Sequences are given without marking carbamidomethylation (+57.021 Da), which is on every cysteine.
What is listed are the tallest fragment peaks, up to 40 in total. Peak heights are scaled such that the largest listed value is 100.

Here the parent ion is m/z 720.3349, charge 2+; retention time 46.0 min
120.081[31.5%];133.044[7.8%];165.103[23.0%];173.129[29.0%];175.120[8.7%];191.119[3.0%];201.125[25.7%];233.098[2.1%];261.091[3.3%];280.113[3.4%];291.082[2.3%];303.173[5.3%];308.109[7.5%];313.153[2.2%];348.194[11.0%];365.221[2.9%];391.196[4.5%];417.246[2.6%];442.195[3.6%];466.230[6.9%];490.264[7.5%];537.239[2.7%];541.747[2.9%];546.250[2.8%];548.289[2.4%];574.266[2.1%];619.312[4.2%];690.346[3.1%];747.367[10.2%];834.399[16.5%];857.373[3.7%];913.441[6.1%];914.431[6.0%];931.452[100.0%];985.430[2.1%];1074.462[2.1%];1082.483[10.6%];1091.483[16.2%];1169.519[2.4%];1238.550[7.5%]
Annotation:
- y4, 417.246
- y5 +M, 548.289
- y6 +A, 619.312
- b2 +ME, 261.091
- a2, 233.098
Interpretation: MEAQPYTAMGNVK (fair, 70%); another sequence or form (speculative, 30%)

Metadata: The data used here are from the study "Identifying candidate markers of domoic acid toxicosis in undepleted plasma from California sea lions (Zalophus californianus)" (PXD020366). Sample source (organism): Zalophus californianus. Recorded for this sample: material: plasma, undepleted. Proteins were digested with trypsin. Spectra from Orbitrap Fusion Lumos.